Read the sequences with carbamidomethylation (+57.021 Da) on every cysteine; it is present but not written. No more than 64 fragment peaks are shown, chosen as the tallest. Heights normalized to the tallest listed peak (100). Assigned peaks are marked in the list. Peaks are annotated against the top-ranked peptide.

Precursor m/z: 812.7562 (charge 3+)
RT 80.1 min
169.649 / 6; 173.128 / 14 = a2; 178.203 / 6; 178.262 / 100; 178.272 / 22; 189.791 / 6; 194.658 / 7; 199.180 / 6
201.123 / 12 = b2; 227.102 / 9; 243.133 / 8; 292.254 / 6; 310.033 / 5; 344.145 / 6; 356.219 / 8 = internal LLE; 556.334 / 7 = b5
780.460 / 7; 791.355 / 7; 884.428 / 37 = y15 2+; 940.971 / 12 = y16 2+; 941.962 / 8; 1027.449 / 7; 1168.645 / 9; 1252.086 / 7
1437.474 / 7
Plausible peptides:
  SLLELIPELNEKEEAYSSLMK	0.60
Precursor neutral mass: 2435.247 Da

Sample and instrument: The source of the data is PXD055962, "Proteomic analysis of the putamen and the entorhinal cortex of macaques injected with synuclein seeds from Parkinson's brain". Peptides were produced with trypsin as the protease. The measurements used Orbitrap Fusion Lumos as the mass spectrometer and HCD for fragmentation.